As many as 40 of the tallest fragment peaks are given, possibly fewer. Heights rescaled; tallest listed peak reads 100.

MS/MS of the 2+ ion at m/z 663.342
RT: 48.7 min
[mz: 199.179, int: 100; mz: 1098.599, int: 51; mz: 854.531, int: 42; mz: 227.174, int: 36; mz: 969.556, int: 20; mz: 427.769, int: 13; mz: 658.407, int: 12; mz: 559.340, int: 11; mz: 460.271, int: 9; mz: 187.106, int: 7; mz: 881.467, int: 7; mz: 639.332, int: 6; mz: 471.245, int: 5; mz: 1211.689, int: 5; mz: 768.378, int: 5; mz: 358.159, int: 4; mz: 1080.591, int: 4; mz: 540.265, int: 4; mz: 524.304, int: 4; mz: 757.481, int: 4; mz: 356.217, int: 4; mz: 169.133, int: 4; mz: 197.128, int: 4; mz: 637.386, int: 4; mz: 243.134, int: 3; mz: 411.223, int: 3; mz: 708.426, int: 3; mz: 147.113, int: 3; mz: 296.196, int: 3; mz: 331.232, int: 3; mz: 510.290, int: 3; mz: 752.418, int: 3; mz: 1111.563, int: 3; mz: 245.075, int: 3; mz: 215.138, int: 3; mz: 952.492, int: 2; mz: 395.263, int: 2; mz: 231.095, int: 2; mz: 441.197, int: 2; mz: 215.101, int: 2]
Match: DVTEFQIFAQK
Confidence: tentative, 60%
What each peak is: y1 (147.113); a2 (187.106); b2 (215.101); y9 (1111.563)

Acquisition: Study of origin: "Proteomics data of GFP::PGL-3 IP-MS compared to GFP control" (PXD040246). Biological source: Caenorhabditis elegans. The sample: material: embryos; treatment: heat stress (26 °C); extract: GFP-Trap immunoprecipitation. Enzyme: trypsin. Instrument: Orbitrap Exploris 480, HCD.